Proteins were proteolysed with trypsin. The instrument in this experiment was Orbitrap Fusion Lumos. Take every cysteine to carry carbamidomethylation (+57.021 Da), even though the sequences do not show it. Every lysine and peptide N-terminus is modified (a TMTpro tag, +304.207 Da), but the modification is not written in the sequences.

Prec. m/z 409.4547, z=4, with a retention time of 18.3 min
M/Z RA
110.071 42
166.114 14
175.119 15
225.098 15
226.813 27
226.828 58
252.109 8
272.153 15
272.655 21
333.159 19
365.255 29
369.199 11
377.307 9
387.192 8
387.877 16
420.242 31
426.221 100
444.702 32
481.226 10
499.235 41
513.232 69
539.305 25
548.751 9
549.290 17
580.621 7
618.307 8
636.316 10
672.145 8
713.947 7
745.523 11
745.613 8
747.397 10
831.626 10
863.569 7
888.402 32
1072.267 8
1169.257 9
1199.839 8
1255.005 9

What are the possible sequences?
- DESHDHAIGGHR	0.99

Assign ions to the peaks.
y1 (175.12), y3 (369.20), y4 (426.22), y5 (539.31), y7 (747.40), b1 (420.24), b2 (549.29), b3 (636.32), b4++ (387.19), b5 (888.40), b5++ (444.70), b6++ (513.23), b7++ (548.75), b3-H2O (618.31), internal-SH (225.10), internal-GGH (252.11), imm(H) (110.07)

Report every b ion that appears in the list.
b1, b2, b3, b4, b5, b6 and b7.